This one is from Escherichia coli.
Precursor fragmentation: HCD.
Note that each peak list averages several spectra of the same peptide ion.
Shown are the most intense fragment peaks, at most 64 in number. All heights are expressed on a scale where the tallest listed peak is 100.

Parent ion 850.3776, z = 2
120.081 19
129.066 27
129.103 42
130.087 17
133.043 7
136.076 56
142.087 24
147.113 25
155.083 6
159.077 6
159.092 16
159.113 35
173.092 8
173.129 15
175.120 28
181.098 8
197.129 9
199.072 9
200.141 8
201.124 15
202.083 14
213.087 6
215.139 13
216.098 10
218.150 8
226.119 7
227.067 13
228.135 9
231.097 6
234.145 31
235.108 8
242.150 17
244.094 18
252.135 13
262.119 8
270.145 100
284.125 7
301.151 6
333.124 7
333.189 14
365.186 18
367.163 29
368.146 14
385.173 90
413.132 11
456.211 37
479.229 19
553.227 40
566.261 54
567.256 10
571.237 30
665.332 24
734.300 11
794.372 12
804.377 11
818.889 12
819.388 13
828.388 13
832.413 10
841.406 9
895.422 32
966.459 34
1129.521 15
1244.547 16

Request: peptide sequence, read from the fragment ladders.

With m/z 850.3776 and charge 2+, the precursor has a neutral mass of 1698.741 Da.

y series from the C-terminal end, starting value H2O + H+ (19.018):
y1 147.113: +128.095 = K
y2 234.145: +87.032 = S
y3 365.186: +131.041 = M
y4 479.229: +114.043 = N
y5 566.261: +87.032 = S
y6 665.332: +99.071 = V
y7 794.372: +129.040 = E
y8 895.422: +101.050 = T
y9 966.459: +71.037 = A
y10 1129.521: +163.062 = Y
y11 1244.547: +115.026 = D
MH+ exceeds the last y ion by 455.20, corresponding to a stretch of undetermined residues

Reading from the N-terminal end, the b series starts at a proton (1.007):
b1 142.087: +141.080 = L/I with the terminal +27.99
b2 270.145: +128.058 = Q
b3 385.173: +115.028 = D
b4 456.211: +71.038 = A
b5 571.237: +115.026 = D
b6 734.300: +163.063 = Y

Sequence matched: [Formyl]-IQDADYATEVSNMSK (theoretical mass 1698.741 Da). These steps cannot tell L from I.

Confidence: 99%
Assigned peaks:
147.11  y1
234.15  y2
365.19  y3
479.23  y4
566.26  y5
665.33  y6
794.37  y7
895.42  y8
966.46  y9
1129.52  y10
1244.55  y11
142.09  b1
270.15  b2
385.17  b3
456.21  b4
571.24  b5
734.30  b6
129.10  y1-H2O
130.09  y1-NH3
252.14  b2-H2O
367.16  b3-H2O
368.15  b3-NH3
553.23  b5-H2O
242.15  a2
155.08  int AT-H2O
173.09  int AT
202.08  int SN
213.09  int TE-H2O
216.10  int QD-CO
231.10  int TE
235.11  int YA
244.09  int QD
301.15  int VSN
333.12  int SNM
136.08  imm Y
567.26  y5 isotope